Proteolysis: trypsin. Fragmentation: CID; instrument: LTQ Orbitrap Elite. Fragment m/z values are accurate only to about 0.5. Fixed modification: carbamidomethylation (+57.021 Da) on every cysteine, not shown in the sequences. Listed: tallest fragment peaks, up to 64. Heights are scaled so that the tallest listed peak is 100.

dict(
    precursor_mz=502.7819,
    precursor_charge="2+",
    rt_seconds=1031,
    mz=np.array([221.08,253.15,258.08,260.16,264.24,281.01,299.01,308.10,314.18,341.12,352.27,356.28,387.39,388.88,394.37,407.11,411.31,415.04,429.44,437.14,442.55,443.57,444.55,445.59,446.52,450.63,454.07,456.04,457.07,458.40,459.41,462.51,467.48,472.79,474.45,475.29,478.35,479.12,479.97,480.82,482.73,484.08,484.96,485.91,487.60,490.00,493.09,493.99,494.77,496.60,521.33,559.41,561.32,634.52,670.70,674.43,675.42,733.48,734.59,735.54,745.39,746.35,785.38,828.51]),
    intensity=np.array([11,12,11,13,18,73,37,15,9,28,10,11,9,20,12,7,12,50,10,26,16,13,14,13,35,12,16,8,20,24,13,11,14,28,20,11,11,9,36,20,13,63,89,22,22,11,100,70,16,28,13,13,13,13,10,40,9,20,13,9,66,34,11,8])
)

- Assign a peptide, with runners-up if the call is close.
  MKAIDGTIR (near certain, 99%)

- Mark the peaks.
  446.52	y4
561.32	y5
281.01	y5^2+
674.43	y6
745.39	y7
260.16	b2
559.41	b5
314.18	b3-NH3
675.42	y6 M+1
746.35	y7 M+1

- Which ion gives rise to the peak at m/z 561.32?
  The peak at m/z 561.32 is the ion y5, which here means the last 5 residues (DGTIR), charge 1+.